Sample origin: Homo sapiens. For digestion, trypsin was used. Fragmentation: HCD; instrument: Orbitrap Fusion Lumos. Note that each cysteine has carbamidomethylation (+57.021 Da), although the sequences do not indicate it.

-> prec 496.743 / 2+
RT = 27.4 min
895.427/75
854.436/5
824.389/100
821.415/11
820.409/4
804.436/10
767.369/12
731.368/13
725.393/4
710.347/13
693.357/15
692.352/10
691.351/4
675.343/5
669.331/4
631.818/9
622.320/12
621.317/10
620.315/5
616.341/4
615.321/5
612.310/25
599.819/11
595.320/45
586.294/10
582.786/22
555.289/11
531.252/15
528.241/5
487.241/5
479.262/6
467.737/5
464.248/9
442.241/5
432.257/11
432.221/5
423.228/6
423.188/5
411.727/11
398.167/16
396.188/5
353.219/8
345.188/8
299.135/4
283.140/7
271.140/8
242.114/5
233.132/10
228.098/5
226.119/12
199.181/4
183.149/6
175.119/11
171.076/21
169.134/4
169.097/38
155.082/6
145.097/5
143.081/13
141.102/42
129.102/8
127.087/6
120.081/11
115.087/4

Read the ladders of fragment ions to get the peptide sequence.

From precursor m/z 496.743 and charge 2+, the neutral mass comes to 991.471 Da.

Stepping through the y ions from the C-terminus, beginning from water plus a proton (19.018):
y1 175.119: +156.101 = R
y? 432.257: +257.138 = a mass that would fit E + K, or R + T
y? 595.320: +163.063 = Y
y? 710.347: +115.027 = D
y? 767.369: +57.022 = G
y? 824.389: +57.020 = G
y? 895.427: +71.038 = A
End of the y ladder to MH+: 97.05 = P

The b series goes from the N-terminus, and its starting value is a proton (1.007):
b2 169.097: +168.090 = a mass that would fit A + P
b3 226.119: +57.022 = G
b4 283.140: +57.021 = G
b5 398.167: +115.027 = D

Putting the steps together: PAGGDY(257.138 Da)R. This is not a full sequence.

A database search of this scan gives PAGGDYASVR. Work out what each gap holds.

ASV accounts for the 257.138 gap (calc. 257.138).
Its calculated mass is 991.472 Da, and the precursor gives 991.471.

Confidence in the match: 0.99
Explained peaks: 824.39 y8+, 895.43 y9+, 595.32 y5+, 141.10 a2+, 169.10 b2+, 398.17 b5+, 710.35 y6+, 767.37 y7+, 226.12 b3+, 175.12 y1+, 432.26 y4+, 283.14 b4+